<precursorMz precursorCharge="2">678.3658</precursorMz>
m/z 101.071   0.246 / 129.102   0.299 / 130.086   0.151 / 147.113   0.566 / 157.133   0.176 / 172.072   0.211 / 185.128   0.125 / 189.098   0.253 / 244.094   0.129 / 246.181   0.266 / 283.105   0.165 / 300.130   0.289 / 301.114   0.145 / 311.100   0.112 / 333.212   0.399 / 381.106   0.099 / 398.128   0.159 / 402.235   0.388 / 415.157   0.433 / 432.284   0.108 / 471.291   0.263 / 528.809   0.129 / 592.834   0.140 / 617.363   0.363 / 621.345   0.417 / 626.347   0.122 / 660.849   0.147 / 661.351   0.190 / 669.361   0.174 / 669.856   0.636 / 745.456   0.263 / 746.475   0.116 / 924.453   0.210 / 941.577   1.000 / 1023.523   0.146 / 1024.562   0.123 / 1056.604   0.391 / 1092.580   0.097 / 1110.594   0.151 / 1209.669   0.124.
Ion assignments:
| m/z | ion |
|---|---|
| 101.071 | imm Q |
| 129.102 | y1-H2O |
| 130.086 | y1-NH3 |
| 147.113 | y1 |
| 172.072 | b2 |
| 244.094 | internal QD |
| 246.181 | y2 |
| 283.105 | b3-NH3 |
| 300.130 | b3 |
| 301.114 | internal GQD |
| 333.212 | y3 |
| 398.128 | b4-NH3 |
| 415.157 | b4 |
| 432.284 | y4 |
| 471.291 | y9^2 |
| 528.809 | y10^2 |
| 592.834 | y11^2 |
| 617.363 | y6 |
| 621.345 | y12^2 |
| 669.361 | prec-H2O^2 |
| 669.856 | prec-NH3^2 |
| 745.456 | y7 |
| 924.453 | b9 |
| 941.577 | y9 |
| 1023.523 | b10 |
| 1056.604 | y10 |
Top candidate: NGQDPVKGQVSVK
Confidence: 99%
Mods: none
Formula: C57H98N18O20
Mass error: -2.5 ppm
Species: Homo sapiens
Neutral mass: 1354.717 Da
Order not fixed by the main ion series: P5-V6, G8-Q9

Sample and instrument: Material from Homo sapiens was analysed. Fragmentation = HCD.